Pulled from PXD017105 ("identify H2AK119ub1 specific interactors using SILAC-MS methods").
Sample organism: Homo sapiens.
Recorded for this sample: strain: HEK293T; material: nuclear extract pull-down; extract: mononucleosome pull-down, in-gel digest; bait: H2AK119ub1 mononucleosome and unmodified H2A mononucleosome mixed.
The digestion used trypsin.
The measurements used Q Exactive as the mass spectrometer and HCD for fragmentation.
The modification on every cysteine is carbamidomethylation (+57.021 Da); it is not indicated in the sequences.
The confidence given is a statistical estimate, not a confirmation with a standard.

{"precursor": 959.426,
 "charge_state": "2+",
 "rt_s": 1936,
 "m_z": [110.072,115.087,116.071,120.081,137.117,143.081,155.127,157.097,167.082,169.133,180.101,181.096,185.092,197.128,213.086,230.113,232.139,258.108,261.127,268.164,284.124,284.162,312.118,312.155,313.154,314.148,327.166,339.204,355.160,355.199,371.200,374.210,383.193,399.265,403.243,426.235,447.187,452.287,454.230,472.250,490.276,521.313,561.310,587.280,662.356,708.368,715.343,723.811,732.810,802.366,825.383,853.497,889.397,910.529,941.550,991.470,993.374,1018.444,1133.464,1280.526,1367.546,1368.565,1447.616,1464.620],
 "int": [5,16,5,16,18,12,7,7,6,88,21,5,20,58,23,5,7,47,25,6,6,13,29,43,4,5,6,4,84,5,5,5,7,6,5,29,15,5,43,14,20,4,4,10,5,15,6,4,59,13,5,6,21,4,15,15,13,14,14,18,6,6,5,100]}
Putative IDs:
  AADPVPSFDESSQDTSEK(+8.01), probability 99%
Mods: a heavy SILAC label on K18
Elemental formula: C73[13C]6H120N18[15N]2O35
Monoisotopic mass: 1916.8367 Da
Share of listed intensity explained: 77%
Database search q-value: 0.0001
Source protein: ATPase family AAA domain-containing protein 5 (ATAD5, Q96QE3)
Position in protein: 806-823
Taxon: Homo sapiens
Stretches of unproven order: S16-E17
Matched peaks: y13 (1464.620), internal PV-CO (169.133), b4 (355.160), y13^2 (732.810), internal PV (197.128), b3 (258.108), b5 (454.230), internal DPV (312.155), a5 (426.235), internal DP (213.086), y8 (889.397), internal PS (185.092), y1-H2O (137.117), y11 (1280.526), Imm-F (120.081), a2 (115.087), internal PSFD (447.187), y4 (472.250), y9 (1018.444), y10 (1133.464), internal VPS (284.162), y7 (802.366), b2 (143.081), y5 (587.280), y1 (155.127), internal ADPV (383.193), internal PS-CO (157.097), y12 (1367.546), internal ADP (284.124), a4 (327.166), internal PS-H2O (167.082), y6 (715.343), y3 (371.200), a3 (230.113), y13-NH3 (1447.616), y13-H2O^2 (723.811)